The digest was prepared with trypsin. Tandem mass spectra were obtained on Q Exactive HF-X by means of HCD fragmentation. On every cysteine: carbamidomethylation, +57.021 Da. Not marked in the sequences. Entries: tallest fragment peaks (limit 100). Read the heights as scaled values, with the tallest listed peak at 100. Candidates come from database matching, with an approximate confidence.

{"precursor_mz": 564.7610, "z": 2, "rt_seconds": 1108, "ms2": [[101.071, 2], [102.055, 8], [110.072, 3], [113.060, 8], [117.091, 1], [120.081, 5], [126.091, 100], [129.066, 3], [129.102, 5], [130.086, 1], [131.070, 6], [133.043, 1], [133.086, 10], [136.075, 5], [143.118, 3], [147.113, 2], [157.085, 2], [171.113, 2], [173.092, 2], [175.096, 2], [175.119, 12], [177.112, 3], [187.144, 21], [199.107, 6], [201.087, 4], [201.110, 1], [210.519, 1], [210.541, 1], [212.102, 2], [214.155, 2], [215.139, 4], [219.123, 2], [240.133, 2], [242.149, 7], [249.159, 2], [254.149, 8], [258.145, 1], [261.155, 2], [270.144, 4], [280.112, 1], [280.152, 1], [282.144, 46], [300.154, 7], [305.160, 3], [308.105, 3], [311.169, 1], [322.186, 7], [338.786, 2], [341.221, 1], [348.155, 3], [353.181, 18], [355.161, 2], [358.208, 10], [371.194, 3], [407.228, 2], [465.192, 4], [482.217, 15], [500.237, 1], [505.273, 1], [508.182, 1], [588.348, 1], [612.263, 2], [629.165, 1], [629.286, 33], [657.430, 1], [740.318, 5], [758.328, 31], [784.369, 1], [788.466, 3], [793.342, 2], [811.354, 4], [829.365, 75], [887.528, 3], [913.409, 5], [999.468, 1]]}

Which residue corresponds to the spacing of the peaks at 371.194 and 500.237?
The two peaks differ by 129.043; this matches glutamate (E), residue mass 129.043.

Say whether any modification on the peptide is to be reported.
Yes, the following: acetylation on K2.

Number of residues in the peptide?
Peptide length = 8 residues.

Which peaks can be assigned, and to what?
y1 +R = 175.12; y2 +F = 322.19; y3 +C = 482.22; y4 +F = 629.29; y5 +E = 758.33; y6 +A = 829.37; y7 +K[Acetyl] = 999.47; b2 +EK[Acetyl] = 300.15; b3 +A = 371.19; b4 +E = 500.24; y2-NH3 = 305.16; y3-NH3 = 465.19; y4-NH3 = 612.26; y5-H2O = 740.32; y6-H2O = 811.35; b2-H2O = 282.14; b3-H2O = 353.18; a1 = 102.06; int(AE-CO) = 173.09; int(AE) = 201.09; int(K[Acetyl]A-CO) = 214.16; int(K[Acetyl]A) = 242.15; int(FC-CO) = 280.11; int(FC) = 308.11; int(AEF) = 348.16; int(AEFC) = 508.18; imm. F = 120.08; imm. K(ac)-NH3 = 126.09; imm. C(cam) = 133.04; imm. K(ac) = 143.12

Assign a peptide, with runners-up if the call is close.
EK[Acetyl]AEFCFR, high, 99%